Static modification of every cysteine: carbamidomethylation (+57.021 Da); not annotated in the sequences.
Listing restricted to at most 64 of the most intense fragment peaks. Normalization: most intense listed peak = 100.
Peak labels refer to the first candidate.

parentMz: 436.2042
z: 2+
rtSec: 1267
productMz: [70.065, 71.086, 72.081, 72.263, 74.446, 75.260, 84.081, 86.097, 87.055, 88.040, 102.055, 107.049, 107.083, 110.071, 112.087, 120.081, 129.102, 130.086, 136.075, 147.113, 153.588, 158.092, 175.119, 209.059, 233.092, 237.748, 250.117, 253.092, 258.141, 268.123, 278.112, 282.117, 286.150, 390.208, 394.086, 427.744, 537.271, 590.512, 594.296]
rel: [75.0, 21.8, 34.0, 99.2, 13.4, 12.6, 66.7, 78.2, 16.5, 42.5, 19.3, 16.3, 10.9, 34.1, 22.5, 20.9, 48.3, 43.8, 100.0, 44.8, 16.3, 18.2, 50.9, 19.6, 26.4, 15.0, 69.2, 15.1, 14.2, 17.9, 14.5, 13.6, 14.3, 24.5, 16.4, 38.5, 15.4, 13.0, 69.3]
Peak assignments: 175.119: y1+ +R, 390.208: y3+ +SQ, 537.271: y4+ +F, 594.296: y5+ +G, 278.112: b2+ +NY, 158.092: y1-NH3+, 286.150: y2-NH3+, 87.055: a1+, 250.117: a2+, 112.087: immonium R-NH3, 120.081: immonium F, 136.075: immonium Y
Top hit: NYGFSQR (prob. 99%)
Modifications: none
Molecular formula: C38H54N12O12
From protein: Methyltransferase type 11 domain-containing protein (NITMOv2_3496, A0A0K2GG07)
Location: 97-103
Organism: Nitrospira moscoviensis

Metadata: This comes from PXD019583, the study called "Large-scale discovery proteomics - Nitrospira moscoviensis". This sample is of Nitrospira moscoviensis origin. enzyme=trypsin. Instrument for these spectra: Q Exactive.